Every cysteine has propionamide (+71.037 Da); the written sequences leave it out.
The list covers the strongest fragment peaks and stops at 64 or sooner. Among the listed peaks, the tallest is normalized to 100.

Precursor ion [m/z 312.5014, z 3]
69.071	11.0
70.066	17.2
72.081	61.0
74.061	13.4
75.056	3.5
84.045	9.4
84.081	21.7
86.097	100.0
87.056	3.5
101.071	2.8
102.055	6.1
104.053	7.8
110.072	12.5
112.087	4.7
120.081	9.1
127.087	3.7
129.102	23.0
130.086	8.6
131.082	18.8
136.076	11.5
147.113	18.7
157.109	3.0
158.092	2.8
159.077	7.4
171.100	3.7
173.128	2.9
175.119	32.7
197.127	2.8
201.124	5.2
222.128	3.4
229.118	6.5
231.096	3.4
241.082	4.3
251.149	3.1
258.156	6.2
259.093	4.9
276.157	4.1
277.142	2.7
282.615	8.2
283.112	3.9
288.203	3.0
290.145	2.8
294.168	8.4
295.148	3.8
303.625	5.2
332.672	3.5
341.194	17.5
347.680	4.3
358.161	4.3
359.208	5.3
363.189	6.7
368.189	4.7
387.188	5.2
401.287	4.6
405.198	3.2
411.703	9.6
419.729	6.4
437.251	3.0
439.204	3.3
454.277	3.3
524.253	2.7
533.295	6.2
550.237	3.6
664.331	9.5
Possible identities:
#1 ISAMKEEK: 0.99
Monoisotopic mass: 934.4794 Da | Precursor error: +3.2 ppm | Share of listed intensity explained: 43% | Backbone bonds with an ion: 7 of 7 | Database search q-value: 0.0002 | Protein match: Structural maintenance of chromosomes protein 3 (SMC3, Q9UQE7) | Position in protein: 281-288 | Protein's organism: Homo sapiens | Precursor neutral mass: 934.482 Da | Residues whose order the peaks leave open: none
Peaks accounted for: 147.11 [y1+], 74.06 [y1++], 276.16 [y2+], 405.20 [y3+], 533.30 [y4+], 664.33 [y5+], 332.67 [y5++], 368.19 [y6++], 411.70 [y7++], 201.12 [b2+], 129.10 [y1-H2O+], 130.09 [y1-NH3+], 387.19 [y3-H2O+], 173.13 [a2+], 84.05 [Imm-E-H2O], 84.08 [Imm-K-NH3], 86.10 [Imm-L/I], 102.06 [Imm-E], 104.05 [Imm-M]

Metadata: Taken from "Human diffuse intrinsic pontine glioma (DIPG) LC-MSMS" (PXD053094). Sample organism: Homo sapiens. Sample details: material: anti-Flag immunoprecipitate from whole-cell lysate; extract: Flag affinity pull-down, SDS-PAGE gel bands. Enzyme used for proteolysis: trypsin. MS instrument: Q Exactive HF | fragmentation: HCD.